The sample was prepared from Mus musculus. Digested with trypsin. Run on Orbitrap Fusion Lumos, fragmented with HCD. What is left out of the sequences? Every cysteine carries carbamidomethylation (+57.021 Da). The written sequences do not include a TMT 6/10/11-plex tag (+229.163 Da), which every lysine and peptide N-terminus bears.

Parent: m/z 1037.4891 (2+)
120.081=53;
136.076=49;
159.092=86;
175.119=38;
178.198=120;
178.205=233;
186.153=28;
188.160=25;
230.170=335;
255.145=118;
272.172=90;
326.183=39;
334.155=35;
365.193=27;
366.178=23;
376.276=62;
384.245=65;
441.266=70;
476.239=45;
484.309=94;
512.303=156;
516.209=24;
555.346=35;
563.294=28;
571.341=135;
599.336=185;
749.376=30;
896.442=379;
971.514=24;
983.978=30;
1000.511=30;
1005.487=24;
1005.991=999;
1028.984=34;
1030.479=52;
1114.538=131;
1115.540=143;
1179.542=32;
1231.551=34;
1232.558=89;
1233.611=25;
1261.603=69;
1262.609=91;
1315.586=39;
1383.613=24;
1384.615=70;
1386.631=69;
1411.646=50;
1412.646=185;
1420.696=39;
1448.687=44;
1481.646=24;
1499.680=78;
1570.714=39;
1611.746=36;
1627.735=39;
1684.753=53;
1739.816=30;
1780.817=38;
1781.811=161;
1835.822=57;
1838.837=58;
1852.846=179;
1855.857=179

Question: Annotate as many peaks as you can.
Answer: 120.081 is immonium F | 136.076 is immonium Y | 159.092 is immonium W | 175.119 is y1 | 230.170 is intact tag | 255.145 is y2-NH3 | 272.172 is y2 | 384.245 is b2 | 441.266 is b3 | 484.309 is a4 | 512.303 is b4 | 563.294 is y4 | 571.341 is a5 | 599.336 is b5 | 749.376 is y5 | 896.442 is y6 | 1005.487 is parent-CH4SO++ | 1028.984 is parent-NH3++ | 1114.538 is b10-CH4SO | 1115.540 is b10-CH4SO 13C | 1231.551 is y9 | 1261.603 is b11-CH4SO | 1262.609 is b11-CH4SO 13C | 1411.646 is y11-CH4SO

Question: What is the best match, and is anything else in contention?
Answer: PGGASPM[+15.9949]GYDFWYQPR 98%

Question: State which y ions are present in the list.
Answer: y1, y2, y4, y5, y6 and y9.

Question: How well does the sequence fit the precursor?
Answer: That is an error of +0.9 ppm, since the calculated m/z is 1037.4881.

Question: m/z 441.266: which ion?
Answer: Ion: b3. m/z: 441.266. Corresponds to the first 3 residues (PGG), charge 1+.